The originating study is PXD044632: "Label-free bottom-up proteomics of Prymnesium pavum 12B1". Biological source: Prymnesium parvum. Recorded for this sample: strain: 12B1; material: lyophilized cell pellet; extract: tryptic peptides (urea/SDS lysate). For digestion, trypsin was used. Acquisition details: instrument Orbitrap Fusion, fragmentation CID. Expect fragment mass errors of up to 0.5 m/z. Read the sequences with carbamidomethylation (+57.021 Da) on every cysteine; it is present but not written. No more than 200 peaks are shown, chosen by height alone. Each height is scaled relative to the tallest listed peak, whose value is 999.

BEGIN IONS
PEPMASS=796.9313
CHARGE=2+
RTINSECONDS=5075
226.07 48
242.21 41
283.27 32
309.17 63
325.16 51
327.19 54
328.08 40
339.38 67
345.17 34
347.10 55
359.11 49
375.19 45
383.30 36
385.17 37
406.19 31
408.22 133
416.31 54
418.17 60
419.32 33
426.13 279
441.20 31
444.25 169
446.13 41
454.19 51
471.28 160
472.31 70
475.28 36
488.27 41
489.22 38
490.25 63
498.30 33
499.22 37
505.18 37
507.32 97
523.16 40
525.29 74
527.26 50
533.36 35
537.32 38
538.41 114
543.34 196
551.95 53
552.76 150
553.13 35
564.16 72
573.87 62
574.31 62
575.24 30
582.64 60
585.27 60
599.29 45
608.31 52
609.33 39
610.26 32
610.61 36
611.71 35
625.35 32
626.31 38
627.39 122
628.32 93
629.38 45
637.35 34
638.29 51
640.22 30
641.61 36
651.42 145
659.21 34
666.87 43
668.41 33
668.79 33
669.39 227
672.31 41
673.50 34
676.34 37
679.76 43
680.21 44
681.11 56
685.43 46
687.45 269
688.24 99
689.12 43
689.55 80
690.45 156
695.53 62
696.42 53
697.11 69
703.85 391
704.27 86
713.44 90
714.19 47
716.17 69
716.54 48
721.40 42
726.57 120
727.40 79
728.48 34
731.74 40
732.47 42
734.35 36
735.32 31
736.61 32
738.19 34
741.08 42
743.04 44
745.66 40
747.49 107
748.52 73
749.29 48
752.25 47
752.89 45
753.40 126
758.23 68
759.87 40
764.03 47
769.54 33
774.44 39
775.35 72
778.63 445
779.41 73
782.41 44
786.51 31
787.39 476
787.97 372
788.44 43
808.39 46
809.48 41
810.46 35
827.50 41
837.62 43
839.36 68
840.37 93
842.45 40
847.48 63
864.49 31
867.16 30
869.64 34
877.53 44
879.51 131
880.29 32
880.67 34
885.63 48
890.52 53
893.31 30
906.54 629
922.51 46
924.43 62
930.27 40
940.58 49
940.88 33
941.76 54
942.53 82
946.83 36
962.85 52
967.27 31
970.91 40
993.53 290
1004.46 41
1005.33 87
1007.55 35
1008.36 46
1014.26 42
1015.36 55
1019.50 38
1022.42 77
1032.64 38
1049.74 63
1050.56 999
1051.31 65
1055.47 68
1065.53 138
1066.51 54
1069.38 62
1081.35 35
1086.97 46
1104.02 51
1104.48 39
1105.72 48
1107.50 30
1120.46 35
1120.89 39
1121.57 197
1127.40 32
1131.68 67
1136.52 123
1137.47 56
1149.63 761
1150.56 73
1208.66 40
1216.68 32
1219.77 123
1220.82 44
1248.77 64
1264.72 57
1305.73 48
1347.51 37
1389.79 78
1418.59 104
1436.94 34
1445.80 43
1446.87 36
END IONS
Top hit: GVSTVVGSPGTLSYLR 0.99
Modifications: none
Formula: C70H117N19O23
Calculated mass: 1591.8570 Da
Error: -5.6 ppm
Explained intensity: 31%
Cleavages seen: 9 of 15
Species: Prymnesium parvum
Measured neutral mass: 1591.848 Da
Stretches of unproven order: G1-T4, G10-T11, S13-Y14, L15-R16
Peak labels: b(4)-H2O 327.19, b(4) 345.17, a(5) 416.31, b(5)-H2O 426.13, b(5) 444.25, b(6)-H2O 525.29, y(4) 538.41, b(6) 543.34, y(5) 651.42, b(8)-H2O 669.39, b(8) 687.45, precursor-H2O^2+ 787.97, y(7) 809.48, y(8) 906.54, b(11) 942.53, y(9) 993.53, y(10) 1050.56, y(11) 1149.63, y(11) isotope 1150.56, y(12) 1248.77, b(14) 1305.73